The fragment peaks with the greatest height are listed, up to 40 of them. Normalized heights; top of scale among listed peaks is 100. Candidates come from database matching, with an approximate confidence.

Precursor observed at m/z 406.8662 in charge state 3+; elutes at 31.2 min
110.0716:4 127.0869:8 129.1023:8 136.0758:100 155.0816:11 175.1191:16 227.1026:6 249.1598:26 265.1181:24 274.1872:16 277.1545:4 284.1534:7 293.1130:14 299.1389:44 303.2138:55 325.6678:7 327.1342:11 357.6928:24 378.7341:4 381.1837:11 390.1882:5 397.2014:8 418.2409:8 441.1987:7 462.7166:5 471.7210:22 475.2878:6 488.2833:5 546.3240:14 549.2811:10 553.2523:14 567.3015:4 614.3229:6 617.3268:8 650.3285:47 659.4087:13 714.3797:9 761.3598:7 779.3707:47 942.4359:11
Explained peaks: 175.1191 y1 | 303.2138 y2 | 418.2409 y3 | 549.2811 y4 | 650.3285 y5 | 325.6678 y5^2 | 779.3707 y6 | 390.1882 y6^2 | 942.4359 y7 | 471.7210 y7^2 | 553.2523 y8^2 | 277.1545 b2 | 761.3598 y6-H2O | 381.1837 y6-H2O^2 | 462.7166 y7-H2O^2 | 249.1598 a2 | 265.1181 int(YE-CO) | 293.1130 int(YE) | 299.1389 int(YY-CO) | 327.1342 int(YY) | 136.0758 Imm-Y
Match: IYYETMDKR (99%)
Formula: C54H83N13O17S
Matched intensity: 75%
Protein: NTF2-related export protein 2 (NXT2, Q9NPJ8)
Protein positions: 24-32
Taxon: Homo sapiens
Measured neutral mass: 1217.577 Da
Order not shown by the fragments: none

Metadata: This one is from Homo sapiens. MS/MS fragmentation: HCD.